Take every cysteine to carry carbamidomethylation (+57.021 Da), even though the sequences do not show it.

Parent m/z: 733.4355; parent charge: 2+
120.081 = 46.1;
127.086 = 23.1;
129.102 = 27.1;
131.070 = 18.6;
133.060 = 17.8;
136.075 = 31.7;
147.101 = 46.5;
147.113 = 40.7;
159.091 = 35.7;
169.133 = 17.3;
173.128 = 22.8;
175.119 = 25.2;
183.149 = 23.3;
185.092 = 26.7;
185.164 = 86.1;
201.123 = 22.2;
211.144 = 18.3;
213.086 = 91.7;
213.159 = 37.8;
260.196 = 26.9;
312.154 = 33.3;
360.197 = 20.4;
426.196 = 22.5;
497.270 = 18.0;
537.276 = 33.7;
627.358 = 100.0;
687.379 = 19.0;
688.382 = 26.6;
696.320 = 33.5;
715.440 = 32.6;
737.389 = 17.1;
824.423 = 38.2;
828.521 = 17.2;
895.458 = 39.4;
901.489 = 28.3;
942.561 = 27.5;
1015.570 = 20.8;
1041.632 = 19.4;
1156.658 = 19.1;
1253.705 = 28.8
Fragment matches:
147.113 → y1
260.196 → y2
715.440 → y6
828.521 → y7
942.561 → y8
1041.632 → y9
1156.658 → y10
1253.705 → y11
627.358 → y11++
213.159 → b2
129.102 → y1-H2O
185.164 → a2
312.154 → internal VPD
426.196 → internal PDVN
Putative peptide: LVPDVNIQDIVIK
Est. probability: 0.99
Next best: none close
PTMs: none
Theoretical neutral mass: 1464.8552 Da
Mass error: +0.9 ppm
Explained intensity: 41%
Bond coverage: 8 of 12
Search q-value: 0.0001
Measured neutral mass: 1464.856 Da
Residues the ladder does not order: L1-V2, Q8-V11

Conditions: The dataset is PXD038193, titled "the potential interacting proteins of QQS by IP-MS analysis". Source species: Arabidopsis thaliana. Anthers at flower stages 12-15 were collected; proteins were immunoprecipitated via the FLAG or GFP tag and analysed by LC-MS/MS on an LTQ instrument. Peptides were generated by digestion with trypsin. Acquired on LTQ with HCD.